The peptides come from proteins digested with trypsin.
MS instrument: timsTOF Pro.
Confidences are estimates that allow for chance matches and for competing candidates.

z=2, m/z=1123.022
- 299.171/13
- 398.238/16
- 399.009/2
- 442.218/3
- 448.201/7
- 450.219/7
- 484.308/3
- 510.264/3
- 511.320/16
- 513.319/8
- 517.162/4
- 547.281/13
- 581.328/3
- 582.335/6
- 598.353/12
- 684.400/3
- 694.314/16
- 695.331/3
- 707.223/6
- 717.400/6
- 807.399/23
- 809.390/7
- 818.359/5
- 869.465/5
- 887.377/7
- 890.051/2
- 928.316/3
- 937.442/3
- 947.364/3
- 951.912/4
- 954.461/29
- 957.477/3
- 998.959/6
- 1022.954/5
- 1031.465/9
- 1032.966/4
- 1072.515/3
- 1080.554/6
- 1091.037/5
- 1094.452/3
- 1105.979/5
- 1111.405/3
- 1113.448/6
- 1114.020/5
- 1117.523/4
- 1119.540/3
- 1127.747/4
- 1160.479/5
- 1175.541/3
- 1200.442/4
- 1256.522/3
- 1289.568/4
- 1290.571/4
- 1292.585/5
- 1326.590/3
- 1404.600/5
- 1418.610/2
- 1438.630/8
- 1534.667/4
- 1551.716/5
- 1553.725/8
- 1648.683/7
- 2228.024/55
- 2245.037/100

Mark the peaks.
547.281 [y5], 694.314 [y6 +M(+15.99)], 807.399 [y7 +L], 954.461 [y8 +F], 1117.523 [y9 +Y], 1289.568 [y11 +DG], 1418.610 [y12 +E], 299.171 [b3 +AIN], 398.238 [b4 +V], 511.320 [b5 +L], 598.353 [b6 +S], 1438.630 [b13], 1551.716 [b14 +L], 937.442 [y8-NH3], 581.328 [b6-NH3], 1534.667 [b14-NH3], 1114.020 [prec-H2O^2], 2245.037 [prec], 1290.571 [y11 M+1]

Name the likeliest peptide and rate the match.
AINVLSNDEDGYFLM(+15.99)VESGR [0.99]

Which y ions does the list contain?
y5, y6, y7, y8, y9, y11 and y12.

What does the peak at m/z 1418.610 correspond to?
m/z 1418.610 = y12; the last 12 residues (EDGYFLMVESGR), charge 1+.

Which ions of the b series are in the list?
b3, b4, b5, b6, b13 and b14.

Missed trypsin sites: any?
Zero.